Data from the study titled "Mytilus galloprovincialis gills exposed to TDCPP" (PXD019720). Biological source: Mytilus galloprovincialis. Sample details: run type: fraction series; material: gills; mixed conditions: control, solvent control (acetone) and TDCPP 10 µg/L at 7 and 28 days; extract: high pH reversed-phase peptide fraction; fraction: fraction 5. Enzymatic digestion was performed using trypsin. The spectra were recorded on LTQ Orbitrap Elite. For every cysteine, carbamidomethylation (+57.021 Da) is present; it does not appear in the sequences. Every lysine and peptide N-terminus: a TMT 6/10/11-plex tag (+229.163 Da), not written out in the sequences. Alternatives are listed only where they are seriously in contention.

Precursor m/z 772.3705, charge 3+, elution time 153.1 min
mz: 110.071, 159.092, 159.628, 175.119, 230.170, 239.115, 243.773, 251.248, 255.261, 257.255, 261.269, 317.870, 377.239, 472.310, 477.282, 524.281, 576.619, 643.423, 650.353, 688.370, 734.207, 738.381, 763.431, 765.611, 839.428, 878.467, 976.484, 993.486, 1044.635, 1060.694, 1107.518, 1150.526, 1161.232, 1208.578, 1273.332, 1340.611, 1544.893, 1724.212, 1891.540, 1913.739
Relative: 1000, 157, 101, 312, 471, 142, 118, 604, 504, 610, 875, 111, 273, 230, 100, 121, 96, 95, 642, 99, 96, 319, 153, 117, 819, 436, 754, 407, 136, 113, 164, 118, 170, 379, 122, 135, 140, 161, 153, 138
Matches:
1) FWSIDDSQMHTEYSALR (0.99)
PTMs: only the fixed ones
Molecular formula: C100[13C]4H152N25[15N]O32S
Calculated monoisotopic mass: 2314.0891 Da
Matched intensity: 55%
Backbone bonds with an ion: 10 of 16
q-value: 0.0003
Organism: Mytilus galloprovincialis
Observed mass: 2314.090 Da
Stretches of unproven order: W2-S3, S7-Q8, E12-L16
What each peak is: y1 at 175.119; y6 at 738.381; y7 at 839.428; y8 at 976.484; y9 at 1107.518; b1 at 377.239; b3 at 650.353; b4 at 763.431; b5 at 878.467; b6 at 993.486; b8 at 1208.578; internal HT at 239.115; imm H at 110.071; imm W at 159.092; whole tag at 230.170